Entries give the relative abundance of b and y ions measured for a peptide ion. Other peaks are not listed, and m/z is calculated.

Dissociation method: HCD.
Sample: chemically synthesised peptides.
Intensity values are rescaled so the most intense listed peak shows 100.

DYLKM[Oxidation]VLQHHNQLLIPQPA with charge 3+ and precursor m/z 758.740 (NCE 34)
187.108	100	y2
279.098	6	b2
315.166	1	y3
392.182	2	b3
412.219	7	y4
520.277	1	b4
525.303	1	y5
641.324	1	b10(2+)
667.312	1	b5
698.346	3	b11(2+)
762.375	14	b12(2+)
766.380	1	b6
818.917	21	b13(2+)
875.459	23	b14(2+)
879.464	1	b7
932.001	11	b15(2+)
980.527	1	b16(2+)
1007.523	1	b8
1044.557	2	b17(2+)
1144.582	1	b9
1281.641	1	b10

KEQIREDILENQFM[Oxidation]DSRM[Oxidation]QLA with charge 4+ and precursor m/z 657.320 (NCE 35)
203.139	29	y2
258.145	11	b2
386.203	7	b3
450.233	100	b7(2+)
499.287	4	b4
499.595	5	b12(3+)
506.775	100	b8(2+)
563.317	97	b9(2+)
627.838	78	b10(2+)
684.859	58	b11(2+)
721.366	17	y6
748.889	37	b12(2+)
836.393	24	y7
899.458	33	b7
983.428	14	y8
1012.542	26	b8
1125.626	19	b9
1254.669	11	b10

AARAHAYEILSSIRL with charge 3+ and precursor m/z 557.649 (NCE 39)
132.102	24	y1
143.081	7	b2
254.143	69	b5(2+)
288.203	10	y2
289.662	69	b6(2+)
299.183	6	b3
370.220	3	b4
371.193	34	b7(2+)
401.287	10	y3
435.714	57	b8(2+)
488.319	15	y4
492.257	4	b9(2+)
507.279	52	b5
575.351	100	y5
578.316	62	b6
688.435	76	y6
741.379	14	b7
801.519	30	y7
870.422	41	b8
930.562	22	y8
983.506	4	b9
1093.625	7	y9

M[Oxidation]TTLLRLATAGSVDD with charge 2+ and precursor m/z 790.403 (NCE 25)
134.045	5	y1
249.090	25	b2
348.140	41	y3
350.138	8	b3
435.172	11	y4
458.768	7	b8(2+)
463.222	11	b4
492.194	45	y5
509.292	28	b9(2+)
544.810	11	b10(2+)
563.231	41	y6
573.321	54	b11(2+)
576.306	11	b5
616.837	55	b12(2+)
664.278	51	y7
666.362	9	y13(2+)
666.371	9	b13(2+)
723.885	30	b14(2+)
732.407	29	b6
735.316	10	y8
845.491	27	b7
848.400	6	y9
916.528	100	b8
1004.501	27	y10
1017.576	62	b9
1088.613	83	b10
1117.585	23	y11
1145.635	34	b11
1230.669	10	y12
1232.667	52	b12
1331.717	44	y13
1331.735	44	b13
1432.764	4	y14